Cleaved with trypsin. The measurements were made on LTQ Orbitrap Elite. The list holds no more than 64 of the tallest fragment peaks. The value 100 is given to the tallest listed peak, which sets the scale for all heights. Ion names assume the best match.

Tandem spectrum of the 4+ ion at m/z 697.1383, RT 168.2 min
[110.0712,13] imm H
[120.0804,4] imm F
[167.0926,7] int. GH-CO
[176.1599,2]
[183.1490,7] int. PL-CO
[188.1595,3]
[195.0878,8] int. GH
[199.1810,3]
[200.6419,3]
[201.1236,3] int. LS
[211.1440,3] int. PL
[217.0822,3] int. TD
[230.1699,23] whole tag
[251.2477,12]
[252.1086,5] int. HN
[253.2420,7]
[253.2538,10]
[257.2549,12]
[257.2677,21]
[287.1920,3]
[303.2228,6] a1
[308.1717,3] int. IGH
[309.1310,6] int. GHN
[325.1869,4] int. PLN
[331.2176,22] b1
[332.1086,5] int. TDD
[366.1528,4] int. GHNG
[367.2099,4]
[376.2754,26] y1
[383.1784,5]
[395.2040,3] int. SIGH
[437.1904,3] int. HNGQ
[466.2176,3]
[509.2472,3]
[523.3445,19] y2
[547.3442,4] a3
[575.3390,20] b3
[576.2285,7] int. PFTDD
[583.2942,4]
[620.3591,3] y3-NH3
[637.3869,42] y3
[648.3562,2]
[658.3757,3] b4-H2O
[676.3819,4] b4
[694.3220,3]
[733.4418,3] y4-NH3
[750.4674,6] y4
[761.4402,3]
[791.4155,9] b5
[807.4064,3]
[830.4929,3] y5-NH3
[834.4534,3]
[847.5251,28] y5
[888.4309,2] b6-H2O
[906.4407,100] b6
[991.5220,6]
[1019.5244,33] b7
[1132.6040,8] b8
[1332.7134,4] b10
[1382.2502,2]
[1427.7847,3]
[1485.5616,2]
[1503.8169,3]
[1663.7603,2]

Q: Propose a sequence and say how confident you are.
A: [+229.1629]-TPFTDDIILSIGHNGQPLNFK[+229.1629] - very strong, 99%

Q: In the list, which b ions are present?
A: b1, b3, b4, b5, b6, b7, b8 and b10.

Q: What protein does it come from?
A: Vitellinogen open beta-sheet domain-containing protein (MGAL_10B011716, A0A8B6HL13), residues 2275 to 2295; number of other genes with the same peptide: 2.

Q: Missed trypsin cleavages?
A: No, none.